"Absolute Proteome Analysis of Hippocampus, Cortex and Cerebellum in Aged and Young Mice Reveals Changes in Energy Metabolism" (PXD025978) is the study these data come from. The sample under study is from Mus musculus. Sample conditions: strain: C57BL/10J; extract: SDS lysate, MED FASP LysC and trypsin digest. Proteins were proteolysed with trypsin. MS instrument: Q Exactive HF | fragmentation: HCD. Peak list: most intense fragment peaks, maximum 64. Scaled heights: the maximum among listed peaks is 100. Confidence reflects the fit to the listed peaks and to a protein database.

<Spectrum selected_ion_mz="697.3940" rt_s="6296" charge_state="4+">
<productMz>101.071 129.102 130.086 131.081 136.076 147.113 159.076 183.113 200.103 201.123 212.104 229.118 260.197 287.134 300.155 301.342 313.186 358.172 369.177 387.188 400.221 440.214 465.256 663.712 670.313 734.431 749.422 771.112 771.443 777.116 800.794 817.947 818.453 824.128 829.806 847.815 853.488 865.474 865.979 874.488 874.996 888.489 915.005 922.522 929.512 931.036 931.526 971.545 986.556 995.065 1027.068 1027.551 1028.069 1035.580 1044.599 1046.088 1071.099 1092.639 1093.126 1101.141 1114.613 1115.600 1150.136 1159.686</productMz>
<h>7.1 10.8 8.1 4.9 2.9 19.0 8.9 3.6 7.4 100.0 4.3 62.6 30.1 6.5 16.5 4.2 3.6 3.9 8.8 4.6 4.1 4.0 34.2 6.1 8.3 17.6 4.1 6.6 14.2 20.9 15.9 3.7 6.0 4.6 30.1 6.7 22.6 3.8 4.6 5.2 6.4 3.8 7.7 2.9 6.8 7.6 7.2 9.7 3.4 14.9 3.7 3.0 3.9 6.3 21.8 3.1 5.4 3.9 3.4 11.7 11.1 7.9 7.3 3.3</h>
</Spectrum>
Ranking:
1) DLASAQLVQILHRLLADERSAPEIK [99%]
Formula: C122H208N36O38
Precursor mass error: +0.7 ppm
Intensity explained: 81%
Measured neutral mass: 2785.547 Da
Order not fixed by the main ion series: D1-L2, R13-D17, E18-E23
Assigned peaks: 201.12 = a2+, 229.12 = b2+, 465.26 = y8++, 260.20 = y2+, 829.81 = y22+++, 853.49 = y23+++, 1044.60 = y18++, 777.12 = y20+++, 147.11 = y1+, 734.43 = y19+++, 300.16 = b3+, 800.79 = y21+++, 995.07 = y17++, 771.44 = b14-NH3++, 1101.14 = y19++, 129.10 = y1-H2O+, 159.08 = internal AS, 369.18 = b4-H2O+, 130.09 = y1-NH3+, 931.04 = y16++, 200.10 = internal AQ, 101.07 = imm Q, 929.51 = y8+, 287.13 = internal SAQ, 875.00 = y15++ iso1, 663.71 = y17+++, 818.45 = y14++ iso1, 874.49 = y15++, 131.08 = internal AS-CO, 387.19 = b4+, 865.98 = y15-NH3++, 400.22 = internal SAQL, 749.42 = y13++, 440.21 = b5-H2O+, 358.17 = internal ASAQ, 817.95 = y14++, 313.19 = internal AQL, 986.56 = y17-NH3++, 922.52 = y16-NH3++